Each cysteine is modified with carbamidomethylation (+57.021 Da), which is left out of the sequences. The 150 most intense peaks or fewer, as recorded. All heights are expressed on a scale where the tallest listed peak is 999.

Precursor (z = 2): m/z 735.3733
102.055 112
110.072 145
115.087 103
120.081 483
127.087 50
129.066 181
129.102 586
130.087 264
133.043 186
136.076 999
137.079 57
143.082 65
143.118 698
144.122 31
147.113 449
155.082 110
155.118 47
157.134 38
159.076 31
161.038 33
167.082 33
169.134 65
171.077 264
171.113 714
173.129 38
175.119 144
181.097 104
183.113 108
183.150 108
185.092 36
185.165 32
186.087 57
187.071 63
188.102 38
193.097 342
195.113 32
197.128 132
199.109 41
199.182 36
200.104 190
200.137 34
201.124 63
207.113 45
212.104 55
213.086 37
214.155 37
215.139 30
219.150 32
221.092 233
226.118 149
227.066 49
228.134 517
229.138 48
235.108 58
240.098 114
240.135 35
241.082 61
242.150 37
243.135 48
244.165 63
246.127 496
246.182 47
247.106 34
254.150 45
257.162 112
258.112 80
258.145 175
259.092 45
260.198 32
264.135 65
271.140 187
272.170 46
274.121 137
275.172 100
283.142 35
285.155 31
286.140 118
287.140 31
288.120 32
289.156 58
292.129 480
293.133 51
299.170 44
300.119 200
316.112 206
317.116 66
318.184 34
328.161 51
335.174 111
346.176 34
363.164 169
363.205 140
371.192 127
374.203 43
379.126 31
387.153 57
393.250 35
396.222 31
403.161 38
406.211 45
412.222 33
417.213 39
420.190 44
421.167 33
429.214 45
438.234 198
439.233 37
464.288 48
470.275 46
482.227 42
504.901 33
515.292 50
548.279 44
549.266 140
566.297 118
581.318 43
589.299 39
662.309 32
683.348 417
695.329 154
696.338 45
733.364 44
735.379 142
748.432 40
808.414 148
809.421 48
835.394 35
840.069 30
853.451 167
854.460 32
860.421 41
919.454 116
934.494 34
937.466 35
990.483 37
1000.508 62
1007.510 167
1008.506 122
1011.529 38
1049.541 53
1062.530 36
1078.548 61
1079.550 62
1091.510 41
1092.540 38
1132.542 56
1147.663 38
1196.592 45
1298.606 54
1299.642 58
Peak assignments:
m/z 147.11: y1
m/z 275.17: y2
m/z 438.23: y3
m/z 566.30: y4
m/z 695.33: y5
m/z 808.41: y6
m/z 1007.51: y8
m/z 1078.55: y9
m/z 171.11: b2
m/z 228.13: b3
m/z 129.10: y1-H2O
m/z 130.09: y1-NH3
m/z 257.16: y2-H2O
m/z 258.15: y2-NH3
m/z 548.28: y4-H2O
m/z 549.27: y4-NH3
m/z 919.45: y7-NH3
m/z 990.48: y8-NH3
m/z 143.12: a2
m/z 200.14: a3
m/z 271.14: int(AAQ)
m/z 292.13: int(AGY)
m/z 363.16: int(AGYA)
m/z 371.19: int(QLE)
m/z 420.19: int(QYQ)
m/z 102.06: imm. E
m/z 136.08: imm. Y
m/z 137.08: imm. Y 13C
m/z 144.12: a2 13C
m/z 229.14: b3 13C
m/z 293.13: int(AGY) 13C
m/z 439.23: y3 13C
m/z 696.34: y5 13C
m/z 809.42: y6 13C
m/z 1008.51: y8 13C
m/z 1079.55: y9 13C
Leading candidate: VAGYAAQLEQYQK picked at isotope +1
How sure: very likely
Modified residues: none | Molecular formula: C66H101N17O21 | Bond coverage: 10 of 12 | Source protein: NSF attachment protein alpha (NAPA, A0ABI8AB29) | Position in protein: 178-190

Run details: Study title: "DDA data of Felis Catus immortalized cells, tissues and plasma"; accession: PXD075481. The analysed material came from Felis catus. The sample: material: brain tissue; health: healthy. Proteolysis: trypsin. Recorded with HCD fragmentation (instrument: Q Exactive HF).